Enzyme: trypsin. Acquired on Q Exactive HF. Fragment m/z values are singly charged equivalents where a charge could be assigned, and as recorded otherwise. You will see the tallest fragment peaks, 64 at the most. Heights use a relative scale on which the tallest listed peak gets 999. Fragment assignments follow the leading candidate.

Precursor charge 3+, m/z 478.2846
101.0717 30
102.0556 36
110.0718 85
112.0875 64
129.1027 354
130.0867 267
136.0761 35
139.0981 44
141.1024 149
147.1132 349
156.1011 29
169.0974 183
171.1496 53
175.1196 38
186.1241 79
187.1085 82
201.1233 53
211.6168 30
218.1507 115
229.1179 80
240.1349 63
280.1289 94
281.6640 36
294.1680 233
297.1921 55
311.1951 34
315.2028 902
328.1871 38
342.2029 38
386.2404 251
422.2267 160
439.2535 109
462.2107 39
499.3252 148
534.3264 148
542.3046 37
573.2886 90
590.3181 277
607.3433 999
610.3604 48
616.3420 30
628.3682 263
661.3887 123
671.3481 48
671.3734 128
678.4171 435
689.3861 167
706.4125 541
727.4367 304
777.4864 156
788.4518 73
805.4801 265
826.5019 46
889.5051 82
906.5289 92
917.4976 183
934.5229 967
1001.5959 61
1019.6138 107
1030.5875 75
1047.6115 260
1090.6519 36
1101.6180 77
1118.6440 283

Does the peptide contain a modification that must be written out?
Modified: yes (carbamidomethylation on K4).

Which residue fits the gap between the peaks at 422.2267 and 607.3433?
The spacing comes out at 185.1166. That corresponds to lysine (K) with carbamidomethylation, residue mass 185.1164.

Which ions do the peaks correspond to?
147.1132: y1, 218.1507: y2, 315.2028: y3, 386.2404: y4, 499.3252: y5, 628.3682: y6, 727.4367: y7, 826.5019: y8, 294.1680: b2, 422.2267: b3, 211.6168: b3^2, 607.3433: b4, 706.4125: b5, 805.4801: b6, 934.5229: b7, 1047.6115: b8, 1118.6440: b9, 129.1027: y1-H2O, 130.0867: y1-NH3, 201.1233: y2-NH3, 297.1921: y3-H2O, 610.3604: y6-H2O, 590.3181: b4-NH3, 689.3861: b5-NH3, 788.4518: b6-NH3, 917.4976: b7-NH3, 1030.5875: b8-NH3, 1101.6180: b9-NH3, 678.4171: a5, 777.4864: a6, 906.5289: a7, 1019.6138: a8, 1090.6519: a9, 141.1024: AP-CO internal, 169.0974: AP internal, 229.1179: VE internal, 240.1349: APA internal, 328.1871: VVE internal, 342.2029: VEI internal, 101.0717: Q immonium, 102.0556: E immonium, 110.0718: H immonium, 112.0875: R-NH3 immonium

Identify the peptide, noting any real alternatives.
1. RHQK(cam)VVEIAPAK | 90%

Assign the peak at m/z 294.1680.
The ion at m/z 294.1680 is b2, corresponding to the first 2 residues (RH), charge 1+.

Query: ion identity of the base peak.
The ion at m/z 607.3433 is b4, corresponding to the first 4 residues (RHQK), charge 1+.

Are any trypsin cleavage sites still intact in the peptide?
Yes, 1; the enzyme did not cut after R1.

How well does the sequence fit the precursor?
The theoretical m/z is 478.2843, which gives an error of +0.7 ppm.